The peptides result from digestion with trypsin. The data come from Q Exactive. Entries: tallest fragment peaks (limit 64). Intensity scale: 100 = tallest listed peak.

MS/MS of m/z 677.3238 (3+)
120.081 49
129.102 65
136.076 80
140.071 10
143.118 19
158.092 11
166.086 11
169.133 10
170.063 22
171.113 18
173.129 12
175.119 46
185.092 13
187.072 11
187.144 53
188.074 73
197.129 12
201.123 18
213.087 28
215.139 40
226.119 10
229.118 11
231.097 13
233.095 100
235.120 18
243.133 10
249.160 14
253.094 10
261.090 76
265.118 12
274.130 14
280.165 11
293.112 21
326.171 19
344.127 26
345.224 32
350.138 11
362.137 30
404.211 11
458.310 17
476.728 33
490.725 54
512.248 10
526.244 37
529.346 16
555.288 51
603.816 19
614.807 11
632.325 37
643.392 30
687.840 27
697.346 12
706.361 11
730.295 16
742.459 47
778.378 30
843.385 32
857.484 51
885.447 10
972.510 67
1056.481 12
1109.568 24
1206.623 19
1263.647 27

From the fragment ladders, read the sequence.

The precursor has m/z 677.3238 and charge 3+, which gives a neutral mass of 2028.950 Da.

y series, read from the C-terminus, beginning at water plus a proton (19.018):
y1 175.119: +156.101 = R
y3 345.224: +170.105 = possibly A + V, or G + L/I
y4 458.310: +113.086 = L/I
y5 529.346: +71.036 = A
y6 643.392: +114.046 = N
y7 742.459: +99.067 = V
y8 857.484: +115.025 = D
y9 972.510: +115.026 = D
y10 1109.568: +137.058 = H
y11 1206.623: +97.055 = P
y12 1263.647: +57.024 = G
How far from the last y ion to MH+? 766.31 = an unassigned stretch

b ladder, starting at 1.007 for a proton, read from the N-terminus:
b2 261.090: +260.083 = possibly E + M
b3 362.137: +101.047 = T

Across the two ladders, b 362.137 to the complement of y 1263.647: 405.18 = an unassigned stretch

These singly charged ions give only part of the sequence: {260.083}T{405.18}GPHDDVNAL{170.105}R. Mass does not tell L from I, so L stands for either.

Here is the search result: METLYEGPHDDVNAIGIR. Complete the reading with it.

Gap 260.083 -> ME (260.083)
Gap 405.18 -> LYE (405.190)
Gap 170.105 -> GI (170.106)
Peptide mass: 2028.957 Da (calculated).

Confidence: near certain
Annotation: 233.095 = a2, 136.076 = immonium Y, 261.090 = b2, 972.510 = y9, 187.144 = int TL-CO, 555.288 = y10++, 857.484 = y8, 742.459 = y7, 175.119 = y1, 215.139 = int TL, 632.325 = y12++, 843.385 = b15++, 345.224 = y3, 643.392 = y6, 362.137 = b3, 778.378 = y14++, 213.087 = int ET-H2O, 1263.647 = y12, 687.840 = y13-H2O++, 344.127 = b3-H2O, 1109.568 = y10, 293.112 = int YE, 603.816 = y11++, 143.118 = int IG-CO, 1206.623 = y11, 171.113 = int IG, 235.120 = int PH, 458.310 = y4, 529.346 = y5, 231.097 = int ET, 197.129 = int TL-H2O, 265.118 = int YE-CO, 187.072 = int EG, 158.092 = y1-NH3, 885.447 = y16++, 253.094 = int HD